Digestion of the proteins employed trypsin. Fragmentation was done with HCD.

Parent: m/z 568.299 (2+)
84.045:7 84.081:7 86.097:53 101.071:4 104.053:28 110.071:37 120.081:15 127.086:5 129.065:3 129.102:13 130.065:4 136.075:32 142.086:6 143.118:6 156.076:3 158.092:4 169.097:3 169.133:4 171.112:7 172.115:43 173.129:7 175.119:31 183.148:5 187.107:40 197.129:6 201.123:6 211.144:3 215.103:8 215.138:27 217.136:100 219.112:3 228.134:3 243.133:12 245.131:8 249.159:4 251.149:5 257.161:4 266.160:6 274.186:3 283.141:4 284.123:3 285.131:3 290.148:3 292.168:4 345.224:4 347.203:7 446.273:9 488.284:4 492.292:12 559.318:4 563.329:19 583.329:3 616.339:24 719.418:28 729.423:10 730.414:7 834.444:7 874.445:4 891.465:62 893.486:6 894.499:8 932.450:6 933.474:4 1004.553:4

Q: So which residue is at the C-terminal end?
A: It is arginine (R).

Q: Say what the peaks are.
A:
175.119  y1 +R
274.186  y2 +V
345.224  y3 +A
492.292  y4 +F
563.329  y5 +A
719.418  y7 +GV
834.444  y8 +D
891.465  y9 +G
1004.553  y10 +I
245.131  b2 +MI
158.092  y1-NH3
257.161  y2-NH3
874.445  y9-NH3
217.136  a2
143.118  internal IG-CO
171.112  internal IG
219.112  internal AF
228.134  internal GVA
290.148  internal AFA
86.097  imm. L/I
104.053  imm. M
120.081  imm. F

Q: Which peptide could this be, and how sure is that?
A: {"MIGDGVAFAVR": "confident, 99%"}
Further peaks fit a co-eluting peptide: DVSLLHKPTTQISDFHVATR, charge 4, m/z 567.05; its peaks: b2 215.103, y3 347.203, y4 446.273, y5 583.329, y8 932.450